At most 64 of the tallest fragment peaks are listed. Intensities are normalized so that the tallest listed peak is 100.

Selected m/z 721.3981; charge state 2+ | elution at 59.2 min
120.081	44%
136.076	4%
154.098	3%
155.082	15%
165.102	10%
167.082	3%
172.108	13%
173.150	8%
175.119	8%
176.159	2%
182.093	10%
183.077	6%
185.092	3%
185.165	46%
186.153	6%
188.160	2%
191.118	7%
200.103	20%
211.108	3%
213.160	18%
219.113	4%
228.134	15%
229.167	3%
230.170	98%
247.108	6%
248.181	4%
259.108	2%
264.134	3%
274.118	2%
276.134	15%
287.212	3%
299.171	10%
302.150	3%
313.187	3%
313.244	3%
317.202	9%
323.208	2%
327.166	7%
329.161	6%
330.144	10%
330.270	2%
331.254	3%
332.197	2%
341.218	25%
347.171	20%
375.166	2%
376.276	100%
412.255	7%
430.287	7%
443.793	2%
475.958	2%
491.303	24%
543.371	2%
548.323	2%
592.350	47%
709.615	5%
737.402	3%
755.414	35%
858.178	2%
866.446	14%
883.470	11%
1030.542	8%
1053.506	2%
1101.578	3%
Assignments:
mz,ion
376.276,y1
491.303,y2
592.350,y3
755.414,y4
883.470,y5
1030.542,y6
1101.578,y7
213.160,b2
341.218,b3
412.255,b4
737.402,y4-H2O
866.446,y5-NH3
323.208,b3-H2O
185.165,a2
172.108,internal QA-CO
191.118,internal AF-CO
200.103,internal QA
219.113,internal AF
228.134,internal VQ
276.134,internal FQ
299.171,internal VQA
347.171,internal QAF
120.081,immonium F
136.076,immonium Y
230.170,whole tag
Interpretation: LVQAFQYTDK(+229.16) [confident]
Modified residues: a TMT 6/10/11-plex tag on K10 | Elemental formula: C64[13C]4H105N14[15N]O19 | Monoisotopic mass: 1440.7816 Da | Intensity explained: 77% | Bond coverage: 8 of 9 | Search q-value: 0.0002 | Protein match: Peroxiredoxin-4 (Prdx4, O08807) | Residues: 234-243 | Species: Mus musculus | Order not fixed by the main ion series: L1-V2

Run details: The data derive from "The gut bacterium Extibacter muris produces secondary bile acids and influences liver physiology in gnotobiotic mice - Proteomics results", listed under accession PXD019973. The sample comes from Mus musculus. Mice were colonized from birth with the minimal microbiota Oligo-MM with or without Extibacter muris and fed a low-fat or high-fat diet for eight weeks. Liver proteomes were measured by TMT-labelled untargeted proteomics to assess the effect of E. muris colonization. Sample details: material: liver. The peptides result from digestion with trypsin. The mass spectrometer used for acquisition was Q Exactive HF.